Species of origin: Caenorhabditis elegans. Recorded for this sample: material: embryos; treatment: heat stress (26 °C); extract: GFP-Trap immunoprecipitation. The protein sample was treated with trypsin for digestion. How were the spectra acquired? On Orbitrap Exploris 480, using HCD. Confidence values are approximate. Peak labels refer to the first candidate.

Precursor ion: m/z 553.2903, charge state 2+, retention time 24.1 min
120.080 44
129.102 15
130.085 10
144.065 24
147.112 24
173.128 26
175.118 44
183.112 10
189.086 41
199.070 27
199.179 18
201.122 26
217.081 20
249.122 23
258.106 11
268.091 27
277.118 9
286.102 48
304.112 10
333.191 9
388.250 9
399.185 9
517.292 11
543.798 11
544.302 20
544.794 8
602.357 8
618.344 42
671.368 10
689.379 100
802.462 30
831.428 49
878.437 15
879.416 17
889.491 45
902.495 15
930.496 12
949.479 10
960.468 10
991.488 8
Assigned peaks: 147.11: y1, 388.25: y3, 517.29: y4, 618.34: y5, 689.38: y6, 802.46: y7, 889.49: y8, 217.08: b2, 304.11: b3, 129.10: y1-18, 130.09: y1-17, 671.37: y6-18, 199.07: b2-18, 286.10: b3-18, 399.19: b4-18, 189.09: a2, 173.13: internal SL-28, 183.11: internal SL-18, 201.12: internal SL, 258.11: internal EQ
Peptide: DTSLATEQLK
Estimated probability: 99%
Mods: none
Elemental formula: C46H80N12O19
Protein match: Lon protease homolog, mitochondrial (lonp-1, O44952)
Position in protein: 671-680
Taxon: Caenorhabditis elegans
Precursor neutral mass: 1104.566 Da